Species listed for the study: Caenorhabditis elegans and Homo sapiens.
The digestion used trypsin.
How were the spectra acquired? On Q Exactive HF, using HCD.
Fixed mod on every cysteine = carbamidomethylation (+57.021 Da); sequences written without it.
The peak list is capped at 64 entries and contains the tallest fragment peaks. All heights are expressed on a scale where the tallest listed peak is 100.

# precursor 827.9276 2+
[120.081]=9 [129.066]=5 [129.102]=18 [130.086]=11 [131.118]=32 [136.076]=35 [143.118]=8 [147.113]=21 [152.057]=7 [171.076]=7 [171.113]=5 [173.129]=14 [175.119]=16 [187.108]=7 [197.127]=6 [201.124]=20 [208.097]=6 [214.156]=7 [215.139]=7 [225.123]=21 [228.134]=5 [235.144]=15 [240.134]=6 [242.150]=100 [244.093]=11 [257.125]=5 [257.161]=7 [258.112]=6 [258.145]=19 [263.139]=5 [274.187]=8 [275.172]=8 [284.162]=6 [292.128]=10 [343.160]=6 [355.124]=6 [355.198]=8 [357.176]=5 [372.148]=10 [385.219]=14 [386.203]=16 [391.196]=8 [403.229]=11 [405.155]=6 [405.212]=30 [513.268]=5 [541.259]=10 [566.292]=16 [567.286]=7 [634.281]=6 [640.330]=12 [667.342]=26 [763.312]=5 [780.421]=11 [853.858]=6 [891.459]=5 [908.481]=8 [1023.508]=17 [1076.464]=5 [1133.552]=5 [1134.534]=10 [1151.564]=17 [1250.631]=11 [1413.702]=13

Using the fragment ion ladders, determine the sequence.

Taking the precursor at m/z 827.9276 with its charge of 2+, we get a neutral mass of 1653.841 Da.

Starting from water plus a proton (19.018), the y series reads from the C-terminus:
y1 147.113: +128.095 = K
y2 275.172: +128.059 = Q
y3 403.229: +128.057 = Q
y4 566.292: +163.063 = Y
y5 667.342: +101.050 = T
y6 780.421: +113.079 = L/I
y7 908.481: +128.060 = Q
y8 1023.508: +115.027 = D
y9 1151.564: +128.056 = Q
y10 1250.631: +99.067 = V
y11 1413.702: +163.071 = Y
From the last y ion to the whole peptide (MH+): 241.15 = tentatively L/I + Q, order unknown

Series: b; read from: N-terminus; start: a proton (1.007):
b2 242.150: +241.143 = tentatively L/I + Q, order unknown
b3 405.212: +163.062 = Y

The steps fix {241.143}YVQDQLTYQQK, where a mass stands for residues that they leave open. L is written for L/I.

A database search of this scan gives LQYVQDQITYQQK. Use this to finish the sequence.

The gap of 241.143 is LQ, calculated 241.143.
Peptide mass: 1653.836 Da (calculated).

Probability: 0.99
Peak identities: 147.11 (y1), 275.17 (y2), 403.23 (y3), 566.29 (y4), 667.34 (y5), 780.42 (y6), 908.48 (y7), 1023.51 (y8), 1151.56 (y9), 1250.63 (y10), 1413.70 (y11), 242.15 (b2), 405.21 (b3), 129.10 (y1-H2O), 130.09 (y1-NH3), 257.16 (y2-H2O), 258.15 (y2-NH3), 385.22 (y3-H2O), 386.20 (y3-NH3), 891.46 (y7-NH3), 1133.55 (y9-H2O), 1134.53 (y9-NH3), 567.29 (y9-H2O^2), 225.12 (b2-NH3), 214.16 (a2), 197.13 (int. IT-H2O), 215.14 (int. IT), 228.13 (int. VQ), 235.14 (int. YV-CO), 244.09 (int. QD), 257.13 (int. QQ), 263.14 (int. YV), 292.13 (int. QY), 343.16 (int. VQD), 357.18 (int. DQI), 372.15 (int. QDQ), 391.20 (int. QYV), 136.08 (immonium Y)